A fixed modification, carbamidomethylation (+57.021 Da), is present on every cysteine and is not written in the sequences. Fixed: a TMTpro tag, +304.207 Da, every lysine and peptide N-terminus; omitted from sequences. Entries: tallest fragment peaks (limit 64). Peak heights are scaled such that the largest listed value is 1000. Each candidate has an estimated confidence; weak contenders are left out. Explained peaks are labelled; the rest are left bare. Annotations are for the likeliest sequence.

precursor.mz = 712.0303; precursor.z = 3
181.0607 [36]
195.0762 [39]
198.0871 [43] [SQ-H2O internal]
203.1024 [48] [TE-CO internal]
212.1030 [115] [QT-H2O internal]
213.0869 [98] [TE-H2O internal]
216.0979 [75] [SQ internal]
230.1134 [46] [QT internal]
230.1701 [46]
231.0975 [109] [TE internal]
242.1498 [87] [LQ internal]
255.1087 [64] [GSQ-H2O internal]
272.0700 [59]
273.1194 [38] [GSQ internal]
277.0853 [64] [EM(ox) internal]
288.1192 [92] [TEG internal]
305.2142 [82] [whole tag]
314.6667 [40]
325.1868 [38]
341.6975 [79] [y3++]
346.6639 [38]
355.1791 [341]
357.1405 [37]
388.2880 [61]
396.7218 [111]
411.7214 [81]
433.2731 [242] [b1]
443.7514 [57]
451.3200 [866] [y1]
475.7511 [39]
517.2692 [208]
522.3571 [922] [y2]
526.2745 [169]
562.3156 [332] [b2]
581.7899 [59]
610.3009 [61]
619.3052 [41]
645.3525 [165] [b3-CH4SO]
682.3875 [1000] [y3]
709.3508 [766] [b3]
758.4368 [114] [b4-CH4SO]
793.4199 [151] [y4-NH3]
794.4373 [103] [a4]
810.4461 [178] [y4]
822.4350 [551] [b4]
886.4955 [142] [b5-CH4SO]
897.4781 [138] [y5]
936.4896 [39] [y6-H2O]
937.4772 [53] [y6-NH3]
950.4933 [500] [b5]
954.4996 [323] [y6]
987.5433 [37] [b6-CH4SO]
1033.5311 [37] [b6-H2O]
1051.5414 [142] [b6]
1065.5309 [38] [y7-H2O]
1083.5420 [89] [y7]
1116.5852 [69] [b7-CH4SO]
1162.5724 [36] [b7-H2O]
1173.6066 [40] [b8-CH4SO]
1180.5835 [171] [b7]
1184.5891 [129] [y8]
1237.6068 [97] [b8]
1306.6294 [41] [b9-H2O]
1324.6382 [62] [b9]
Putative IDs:
1) QEM(ox)LQTEGSQCAK - 0.99
Molecular formula: C75[13C]14H150N20[15N]4O31S2; Calculated mass: 2133.0691 Da; Precursor mass error: -0.0 ppm; Intensity explained: 85%; Protein: V-type proton ATPase subunit H (Atp6v1h, Q8BVE3); Location: 63-75; Organism: Mus musculus; Measured neutral mass: 2133.069 Da

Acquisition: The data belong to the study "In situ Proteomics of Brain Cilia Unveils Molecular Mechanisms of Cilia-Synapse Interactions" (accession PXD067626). Species: Mus musculus. Sample details: extract: streptavidin-enriched biotinylated proteins; fraction: fraction 3. The digest was prepared with trypsin. Fragmentation used: HCD.